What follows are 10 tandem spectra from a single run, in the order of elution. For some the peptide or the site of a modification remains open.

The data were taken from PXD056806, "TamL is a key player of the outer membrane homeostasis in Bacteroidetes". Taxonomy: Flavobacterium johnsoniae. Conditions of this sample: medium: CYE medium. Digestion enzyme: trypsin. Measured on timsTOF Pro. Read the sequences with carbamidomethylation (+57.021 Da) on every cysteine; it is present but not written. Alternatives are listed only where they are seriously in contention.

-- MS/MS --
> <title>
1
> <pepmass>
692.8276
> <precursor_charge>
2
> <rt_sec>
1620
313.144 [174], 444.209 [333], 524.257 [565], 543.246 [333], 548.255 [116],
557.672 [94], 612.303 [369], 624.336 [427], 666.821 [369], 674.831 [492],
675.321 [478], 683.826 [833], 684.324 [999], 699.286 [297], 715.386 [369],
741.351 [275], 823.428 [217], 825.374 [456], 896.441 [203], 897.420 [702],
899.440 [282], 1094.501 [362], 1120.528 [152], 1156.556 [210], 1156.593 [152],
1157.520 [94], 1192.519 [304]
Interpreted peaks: b4 = 543.246, b6 = 741.351, b8 = 899.440, y8-NH3 = 825.374, precursor-H2O 2+ = 683.826, precursor-NH3 2+ = 684.324
Sequence: LWNETPASHSDK
P(correct): 90%
Modifications: none
Precursor mass error: -0.9 ppm
Backbone bonds with an ion: 3 of 11

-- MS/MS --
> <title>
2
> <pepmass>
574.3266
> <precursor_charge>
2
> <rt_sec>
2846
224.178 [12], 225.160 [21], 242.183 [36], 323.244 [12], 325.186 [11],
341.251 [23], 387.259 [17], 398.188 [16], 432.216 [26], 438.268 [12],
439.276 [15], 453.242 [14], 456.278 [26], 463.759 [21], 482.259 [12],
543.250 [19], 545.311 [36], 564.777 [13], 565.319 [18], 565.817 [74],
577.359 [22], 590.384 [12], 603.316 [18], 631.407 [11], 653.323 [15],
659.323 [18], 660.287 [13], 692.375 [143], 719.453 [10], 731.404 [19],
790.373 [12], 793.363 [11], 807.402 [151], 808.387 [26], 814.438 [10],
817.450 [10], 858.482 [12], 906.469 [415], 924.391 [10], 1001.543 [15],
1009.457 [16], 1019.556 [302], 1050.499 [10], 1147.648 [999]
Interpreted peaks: y3 = 432.216, y4 = 545.311, y5 = 692.375, y6 = 807.402, y7 = 906.469, y8 = 1019.556, b2 = 242.183, b3 = 341.251, b4 = 456.278, y6-NH3 = 790.373, y8-H2O = 1001.543, b2-H2O = 224.178, b2-NH3 = 225.160, b3-H2O = 323.244, b4-H2O = 438.268, precursor-H2O 2+ = 565.319, precursor-NH3 2+ = 565.817, precursor = 1147.648
Sequence: KLVDFIQER
P(correct): 99%
Modifications: none
Precursor mass error: -0.9 ppm
Backbone bonds with an ion: 6 of 8

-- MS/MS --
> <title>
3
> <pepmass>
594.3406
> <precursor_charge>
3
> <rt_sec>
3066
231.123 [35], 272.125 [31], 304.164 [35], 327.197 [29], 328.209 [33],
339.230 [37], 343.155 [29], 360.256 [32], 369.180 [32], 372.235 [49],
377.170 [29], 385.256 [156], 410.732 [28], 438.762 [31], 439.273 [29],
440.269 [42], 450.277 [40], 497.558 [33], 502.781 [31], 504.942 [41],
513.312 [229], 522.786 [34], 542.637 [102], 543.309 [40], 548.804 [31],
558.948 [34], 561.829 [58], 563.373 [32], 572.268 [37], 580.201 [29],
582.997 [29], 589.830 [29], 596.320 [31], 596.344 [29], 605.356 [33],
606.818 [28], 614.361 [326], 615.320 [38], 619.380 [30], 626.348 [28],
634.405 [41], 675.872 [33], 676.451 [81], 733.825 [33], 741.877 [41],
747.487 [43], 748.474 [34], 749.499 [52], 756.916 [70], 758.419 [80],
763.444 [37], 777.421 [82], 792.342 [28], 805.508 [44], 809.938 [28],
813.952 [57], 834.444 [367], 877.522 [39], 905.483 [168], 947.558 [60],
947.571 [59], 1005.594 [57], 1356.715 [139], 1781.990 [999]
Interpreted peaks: y3 = 385.256, y4 = 513.312, y5 = 614.361, y6 = 777.421, y7 = 834.444, y8 = 905.483, y14 2+ = 758.419, b4 = 450.277, b5 = 563.373, b6 = 676.451, b7 = 747.487, b8 2+ = 438.762, b9 = 947.571, y5-H2O = 596.344, b12-NH3 2+ = 626.348, int AEA = 272.125
Sequence: KHALLLAEAGYTQPIR
P(correct): 99%
Modifications: none
Precursor mass error: +0.2 ppm
Backbone bonds with an ion: 11 of 15

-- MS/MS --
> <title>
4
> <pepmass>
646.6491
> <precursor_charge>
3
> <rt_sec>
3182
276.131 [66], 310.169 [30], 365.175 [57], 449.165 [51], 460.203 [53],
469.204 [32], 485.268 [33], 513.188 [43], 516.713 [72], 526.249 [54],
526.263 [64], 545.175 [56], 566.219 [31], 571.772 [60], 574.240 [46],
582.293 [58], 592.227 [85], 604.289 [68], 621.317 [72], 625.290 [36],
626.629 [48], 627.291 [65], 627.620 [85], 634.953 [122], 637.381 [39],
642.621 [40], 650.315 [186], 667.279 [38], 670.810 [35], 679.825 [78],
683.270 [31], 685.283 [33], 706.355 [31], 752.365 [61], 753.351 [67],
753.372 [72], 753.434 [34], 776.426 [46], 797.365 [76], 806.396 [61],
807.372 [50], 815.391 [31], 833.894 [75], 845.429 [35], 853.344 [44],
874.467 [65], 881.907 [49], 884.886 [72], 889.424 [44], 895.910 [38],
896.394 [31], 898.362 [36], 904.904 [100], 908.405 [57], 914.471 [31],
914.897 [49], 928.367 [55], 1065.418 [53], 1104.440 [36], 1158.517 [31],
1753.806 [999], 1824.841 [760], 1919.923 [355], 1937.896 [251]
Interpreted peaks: y5 = 650.315, y10 2+ = 621.317, y12 2+ = 752.365, y13 2+ = 833.894, y14 = 1753.806, y15 = 1824.841, b5 = 582.293, y7-NH3 = 908.405
Sequence: LASYFDTSKQFPNEYK
P(correct): 45%
Lower-ranked matches: IASYFDTSKQFPNEYK (45%)
Leucine and isoleucine cannot be told apart here.

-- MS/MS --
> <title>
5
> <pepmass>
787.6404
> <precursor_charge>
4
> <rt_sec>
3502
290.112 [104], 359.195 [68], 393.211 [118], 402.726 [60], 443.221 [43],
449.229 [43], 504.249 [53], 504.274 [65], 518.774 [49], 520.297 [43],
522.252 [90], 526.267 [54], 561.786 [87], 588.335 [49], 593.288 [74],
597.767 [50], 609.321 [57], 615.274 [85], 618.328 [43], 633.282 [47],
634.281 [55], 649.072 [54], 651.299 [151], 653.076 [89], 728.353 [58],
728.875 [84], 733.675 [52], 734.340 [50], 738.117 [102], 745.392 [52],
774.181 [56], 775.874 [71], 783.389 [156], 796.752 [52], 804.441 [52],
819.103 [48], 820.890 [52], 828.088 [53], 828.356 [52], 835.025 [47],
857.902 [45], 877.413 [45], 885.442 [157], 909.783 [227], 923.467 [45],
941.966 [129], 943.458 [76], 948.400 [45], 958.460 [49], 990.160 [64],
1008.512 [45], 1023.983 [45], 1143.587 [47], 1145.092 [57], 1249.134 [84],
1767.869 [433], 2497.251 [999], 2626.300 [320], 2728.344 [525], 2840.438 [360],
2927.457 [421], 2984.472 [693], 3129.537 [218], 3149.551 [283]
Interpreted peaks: y8 2+ = 504.274, y15 = 1767.869, y19 2+ = 1143.587, y21 = 2497.251, y21 2+ = 1249.134, y22 = 2626.300, y23 3+ = 909.783, y24 = 2840.438, y25 = 2927.457, y26 = 2984.472, b5 = 522.252, b6 = 651.299, y6-NH3 = 804.441, y6-NH3 2+ = 402.726, y10-NH3 2+ = 609.321, b3-H2O = 290.112, b5-H2O = 504.249, b6-H2O = 633.282, b9-NH3 = 958.460, precursor-NH3 4+ = 783.389, int GSLT = 359.195
Sequence: YGSLTEPNIKYNPDTGYLNGEQYNIRK
P(correct): 90%
Modifications: none
Precursor mass error: +0.5 ppm
Backbone bonds with an ion: 9 of 26

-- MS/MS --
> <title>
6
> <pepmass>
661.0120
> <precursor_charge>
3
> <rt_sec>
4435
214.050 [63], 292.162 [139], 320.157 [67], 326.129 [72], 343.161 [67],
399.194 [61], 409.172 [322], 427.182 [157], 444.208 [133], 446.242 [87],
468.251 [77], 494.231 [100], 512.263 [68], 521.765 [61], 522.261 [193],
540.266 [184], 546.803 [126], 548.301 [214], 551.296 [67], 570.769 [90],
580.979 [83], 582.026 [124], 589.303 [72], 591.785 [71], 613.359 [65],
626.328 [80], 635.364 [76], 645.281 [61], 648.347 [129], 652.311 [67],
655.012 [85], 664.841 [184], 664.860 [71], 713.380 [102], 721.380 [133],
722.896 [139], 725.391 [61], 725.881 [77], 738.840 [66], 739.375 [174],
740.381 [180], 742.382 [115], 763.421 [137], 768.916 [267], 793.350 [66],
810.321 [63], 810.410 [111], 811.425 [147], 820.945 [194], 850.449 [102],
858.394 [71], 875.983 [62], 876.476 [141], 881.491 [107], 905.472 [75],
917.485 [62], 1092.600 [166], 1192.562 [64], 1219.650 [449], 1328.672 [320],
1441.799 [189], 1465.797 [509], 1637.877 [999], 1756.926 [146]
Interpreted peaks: y5 = 635.364, y6 = 763.421, y7 = 850.449, y11 = 1219.650, y13 = 1465.797, y14 2+ = 768.916, y15 = 1637.877, y16 2+ = 875.983, b3 = 343.161, b4 = 444.208, b4-NH3 = 427.182, b6-NH3 = 645.281, precursor-NH3 3+ = 655.012, int AFVQ = 446.242, y16 2+ 13C = 876.476
Sequence: NDLTAFVQGAISQQGFKR as its M+1 isotope
P(correct): 80%
Lower-ranked matches: other (20%)

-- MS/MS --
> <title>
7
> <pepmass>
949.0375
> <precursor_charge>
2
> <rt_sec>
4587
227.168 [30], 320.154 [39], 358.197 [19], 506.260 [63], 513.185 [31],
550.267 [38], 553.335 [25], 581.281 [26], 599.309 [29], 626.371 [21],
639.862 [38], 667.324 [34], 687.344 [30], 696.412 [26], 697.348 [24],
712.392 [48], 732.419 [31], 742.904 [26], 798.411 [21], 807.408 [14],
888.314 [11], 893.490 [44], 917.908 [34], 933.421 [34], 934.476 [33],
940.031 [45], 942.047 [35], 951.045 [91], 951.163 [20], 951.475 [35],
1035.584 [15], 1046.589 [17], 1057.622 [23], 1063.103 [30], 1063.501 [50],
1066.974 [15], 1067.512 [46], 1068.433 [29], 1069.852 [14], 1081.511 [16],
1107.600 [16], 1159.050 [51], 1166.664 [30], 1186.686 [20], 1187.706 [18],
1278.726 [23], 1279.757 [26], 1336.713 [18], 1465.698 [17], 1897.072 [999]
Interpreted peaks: y4 = 506.260, y6 = 732.419, b5 = 599.309, b6 = 712.392, b11 = 1278.726, b11 2+ = 639.862, b12 2+ = 696.412, y3-NH3 = 358.197, precursor-H2O 2+ = 940.031, precursor = 1897.072
Sequence: LLENEIKPDIIIMDLK
P(correct): 90%
Modifications: none
Precursor mass error: -2.0 ppm
Backbone bonds with an ion: 5 of 15

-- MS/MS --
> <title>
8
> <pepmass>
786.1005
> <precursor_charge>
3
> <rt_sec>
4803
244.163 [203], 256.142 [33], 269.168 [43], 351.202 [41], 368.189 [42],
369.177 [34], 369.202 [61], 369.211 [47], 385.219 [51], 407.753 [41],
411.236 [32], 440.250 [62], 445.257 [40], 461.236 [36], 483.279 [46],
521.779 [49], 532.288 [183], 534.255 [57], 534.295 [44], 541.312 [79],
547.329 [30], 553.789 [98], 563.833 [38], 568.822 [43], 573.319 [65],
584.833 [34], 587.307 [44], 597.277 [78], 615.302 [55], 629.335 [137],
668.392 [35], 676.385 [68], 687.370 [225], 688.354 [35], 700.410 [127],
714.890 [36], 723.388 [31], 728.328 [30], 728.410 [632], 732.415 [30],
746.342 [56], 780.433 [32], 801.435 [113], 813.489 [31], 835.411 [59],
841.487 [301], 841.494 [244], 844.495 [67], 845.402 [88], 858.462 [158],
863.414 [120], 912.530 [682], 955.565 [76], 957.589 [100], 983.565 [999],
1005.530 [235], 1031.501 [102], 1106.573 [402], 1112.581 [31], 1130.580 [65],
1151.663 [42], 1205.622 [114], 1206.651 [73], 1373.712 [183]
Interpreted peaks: y2 = 244.163, y5 = 573.319, y7 = 801.435, y8 = 858.462, y9 = 1005.530, y10 = 1106.573, y10 2+ = 553.789, y13 = 1373.712, y13 2+ = 687.370, b3 = 385.219, b4 = 532.288, b5 = 629.335, b6 = 728.410, b7 = 841.494, b8 = 912.530, b9 = 983.565, b11 = 1151.663, b13 2+ = 676.385, y6-H2O = 668.392, b3-NH3 = 368.189, b9-H2O 2+ = 483.279, a6 = 700.410, precursor-NH3 3+ = 780.433, int PAVT = 369.211
Sequence: RLDFPVLAAPAVTFGDITEVPK
P(correct): 99%
Modifications: none
Precursor mass error: -1.8 ppm
Backbone bonds with an ion: 14 of 21

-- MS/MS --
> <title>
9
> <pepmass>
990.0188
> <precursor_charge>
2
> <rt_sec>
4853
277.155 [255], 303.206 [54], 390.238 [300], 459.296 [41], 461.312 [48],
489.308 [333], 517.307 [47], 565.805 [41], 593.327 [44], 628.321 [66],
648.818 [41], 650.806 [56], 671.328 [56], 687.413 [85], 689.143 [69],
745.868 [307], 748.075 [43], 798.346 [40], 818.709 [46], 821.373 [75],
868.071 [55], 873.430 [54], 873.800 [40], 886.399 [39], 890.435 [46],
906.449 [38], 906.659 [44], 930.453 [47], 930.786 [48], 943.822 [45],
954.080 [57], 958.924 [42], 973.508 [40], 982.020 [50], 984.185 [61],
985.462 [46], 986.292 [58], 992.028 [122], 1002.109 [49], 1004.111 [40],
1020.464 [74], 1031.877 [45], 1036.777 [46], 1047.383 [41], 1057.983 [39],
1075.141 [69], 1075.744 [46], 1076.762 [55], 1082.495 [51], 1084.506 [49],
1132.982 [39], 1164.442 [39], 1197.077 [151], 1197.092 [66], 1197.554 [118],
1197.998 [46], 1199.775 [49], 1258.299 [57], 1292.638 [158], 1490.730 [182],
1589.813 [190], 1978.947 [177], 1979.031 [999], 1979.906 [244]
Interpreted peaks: y6 = 798.346, y9 = 1082.495, y11 = 1292.638, y13 = 1490.730, y13 2+ = 745.868, y14 = 1589.813, b2 = 277.155, b3 = 390.238, b4 = 489.308, b6 = 687.413, a4 = 461.312, precursor = 1979.031
Sequence: LYIVPTPIGNLEDMTFR
P(correct): 90%
Modifications: none
Precursor mass error: -0.2 ppm
Backbone bonds with an ion: 6 of 16

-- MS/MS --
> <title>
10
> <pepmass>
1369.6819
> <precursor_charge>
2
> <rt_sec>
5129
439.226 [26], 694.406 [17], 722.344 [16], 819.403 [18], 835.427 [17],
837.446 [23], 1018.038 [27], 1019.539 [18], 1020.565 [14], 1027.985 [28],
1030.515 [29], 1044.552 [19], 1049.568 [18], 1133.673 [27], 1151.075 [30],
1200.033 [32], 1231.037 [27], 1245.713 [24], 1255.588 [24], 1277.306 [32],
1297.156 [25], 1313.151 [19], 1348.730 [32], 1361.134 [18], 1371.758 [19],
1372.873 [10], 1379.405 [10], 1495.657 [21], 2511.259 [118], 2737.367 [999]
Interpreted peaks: y17 2+ = 1044.552, y21 = 2511.259, y22 2+ = 1313.151, b4 = 439.226, b7 = 722.344, b8 = 835.427, b10 = 1019.539, b12 = 1245.713
Sequence: INPNPDALLAIINVYYWTEDFEK
P(correct): 90%
Modifications: none
Precursor mass error: -5.4 ppm
Backbone bonds with an ion: 8 of 22